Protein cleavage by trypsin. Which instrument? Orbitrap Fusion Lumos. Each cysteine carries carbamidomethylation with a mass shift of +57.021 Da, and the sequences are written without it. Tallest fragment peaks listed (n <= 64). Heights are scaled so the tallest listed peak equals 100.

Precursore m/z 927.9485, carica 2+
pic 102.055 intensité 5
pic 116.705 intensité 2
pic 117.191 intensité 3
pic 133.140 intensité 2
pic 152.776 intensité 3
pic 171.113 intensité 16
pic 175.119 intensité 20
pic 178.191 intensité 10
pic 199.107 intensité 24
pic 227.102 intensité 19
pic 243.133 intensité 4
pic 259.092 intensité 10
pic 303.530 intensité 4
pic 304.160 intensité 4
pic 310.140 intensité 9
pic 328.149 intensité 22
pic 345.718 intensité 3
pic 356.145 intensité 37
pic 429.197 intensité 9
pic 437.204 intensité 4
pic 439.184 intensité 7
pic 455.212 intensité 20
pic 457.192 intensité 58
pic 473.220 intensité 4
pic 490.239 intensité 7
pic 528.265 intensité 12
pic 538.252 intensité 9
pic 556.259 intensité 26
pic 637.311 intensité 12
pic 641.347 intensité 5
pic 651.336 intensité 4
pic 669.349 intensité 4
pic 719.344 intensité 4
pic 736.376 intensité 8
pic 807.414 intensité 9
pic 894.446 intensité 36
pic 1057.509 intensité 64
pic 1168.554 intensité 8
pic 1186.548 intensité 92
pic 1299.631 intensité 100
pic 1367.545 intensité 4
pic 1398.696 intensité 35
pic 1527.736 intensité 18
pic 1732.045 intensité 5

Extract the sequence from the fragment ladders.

For the precursor at m/z 927.9485 in charge state 2+, the neutral mass is 1853.882 Da.

Take water plus a proton (19.018) as the start and read the y series from the C-terminus:
y1 175.119: +156.101 = R
y2 304.160: +129.041 = E
y3 490.239: +186.079 = W
y4 637.311: +147.072 = F
y5 736.376: +99.065 = V
y6 807.414: +71.038 = A
y7 894.446: +87.032 = S
y8 1057.509: +163.063 = Y
y9 1186.548: +129.039 = E
y10 1299.631: +113.083 = L/I
y11 1398.696: +99.065 = V
y12 1527.736: +129.040 = E
MH+ - last y ion: 327.15 = an unread stretch

b ions: N-terminus first, starting mass one proton (1.007):
b2 199.107: +198.100 = tentatively P + T, order unknown
b3 328.149: +129.042 = E
b4 457.192: +129.043 = E
b5 556.259: +99.067 = V
b6 669.349: +113.090 = L/I

Result: [198.100]EEVLEYSAVFWER, incomplete where a mass is shown. Leu and Ile weigh the same, so both are written L.

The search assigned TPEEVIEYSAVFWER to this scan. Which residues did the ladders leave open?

198.100 = TP (calculated 198.100)
Whole peptide: calculated 1853.884 Da, measured 1853.882.

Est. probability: 99%
Assignments: y1+ 175.12 | y2+ 304.16 | y3+ 490.24 | y4+ 637.31 | y5+ 736.38 | y6+ 807.41 | y7+ 894.45 | y8+ 1057.51 | y9+ 1186.55 | y10+ 1299.63 | y11+ 1398.70 | y12+ 1527.74 | b2+ 199.11 | b3+ 328.15 | b4+ 457.19 | b5+ 556.26 | b6+ 669.35 | y3-NH3+ 473.22 | y5-NH3+ 719.34 | b3-H2O+ 310.14 | b4-H2O+ 439.18 | b5-H2O+ 538.25 | b6-H2O+ 651.34 | a2+ 171.11 | a4+ 429.20 | a5+ 528.27 | a6+ 641.35 | int. PE 227.10 | int. IE 243.13 | int. EE 259.09 | int. PEE 356.15 | int. PEEV 455.21 | immonium E 102.06